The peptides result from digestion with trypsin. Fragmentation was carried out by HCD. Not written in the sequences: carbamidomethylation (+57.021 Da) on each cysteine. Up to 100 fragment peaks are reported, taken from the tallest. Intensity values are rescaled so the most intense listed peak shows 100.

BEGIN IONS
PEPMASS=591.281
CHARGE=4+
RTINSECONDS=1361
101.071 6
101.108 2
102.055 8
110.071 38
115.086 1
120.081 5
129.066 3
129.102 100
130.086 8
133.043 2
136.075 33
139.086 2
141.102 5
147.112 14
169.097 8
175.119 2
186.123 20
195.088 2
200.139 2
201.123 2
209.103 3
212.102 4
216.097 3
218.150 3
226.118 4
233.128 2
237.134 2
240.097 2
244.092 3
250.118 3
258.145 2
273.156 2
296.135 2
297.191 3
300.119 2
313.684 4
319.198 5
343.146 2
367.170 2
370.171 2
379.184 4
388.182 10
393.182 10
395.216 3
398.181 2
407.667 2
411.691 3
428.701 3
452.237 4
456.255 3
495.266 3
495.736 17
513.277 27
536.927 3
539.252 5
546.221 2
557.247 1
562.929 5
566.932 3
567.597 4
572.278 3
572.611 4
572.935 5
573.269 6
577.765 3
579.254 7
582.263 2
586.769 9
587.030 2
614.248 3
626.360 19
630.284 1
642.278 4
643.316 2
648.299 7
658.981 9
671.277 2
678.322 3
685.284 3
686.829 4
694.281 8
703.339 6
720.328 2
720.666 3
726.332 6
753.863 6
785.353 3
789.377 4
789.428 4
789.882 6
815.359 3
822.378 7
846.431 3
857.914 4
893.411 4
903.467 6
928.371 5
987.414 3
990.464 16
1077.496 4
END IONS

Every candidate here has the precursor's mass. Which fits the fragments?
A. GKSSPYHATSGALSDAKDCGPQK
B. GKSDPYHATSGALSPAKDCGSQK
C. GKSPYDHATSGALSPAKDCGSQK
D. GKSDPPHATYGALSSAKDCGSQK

Answer: B (GKSDPYHATSGALSPAKDCGSQK). The b and y ions that match come to 5 for A, 27 for B, 25 for C and 11 for D.

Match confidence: near certain
Assigned peaks: imm Q = 101.07 | imm K = 101.11 | imm H = 110.07 | internal GA = 129.07 | y1-H2O = 129.10 | y1-NH3 = 130.09 | imm C(cam) = 133.04 | imm Y = 136.08 | y1 = 147.11 | b2-NH3 = 169.10 | b2 = 186.12 | internal AK = 200.14 | internal LS = 201.12 | internal HA = 209.10 | internal SQ = 216.10 | y2-NH3 = 258.15 | b3 = 273.16 | internal PAK = 297.19 | internal SDP = 300.12 | b4-H2O = 370.17 | b4 = 388.18 | b7++ = 393.18 | internal PYH = 398.18 | y7++ = 411.69 | b8++ = 428.70 | y9++ = 495.74 | y10++ = 539.25 | y17+++ = 572.28 | y17+++ 13C = 572.61 | b12-H2O++ = 577.77 | y5 = 579.25 | b12++ = 586.77 | precursor-NH3++++ = 587.03 | b6-H2O = 630.28 | b13++ = 643.32 | b6 = 648.30 | y19+++ = 658.98 | b14++ = 686.83 | y6 = 694.28 | y14++ = 703.34 | y21+++ = 726.33 | y15++ = 753.86 | b7 = 785.35 | y16++ = 789.38 | y16++ 13C = 789.88 | y7 = 822.38 | y17++ = 857.91 | y8 = 893.41 | y9 = 990.46 | y10 = 1077.50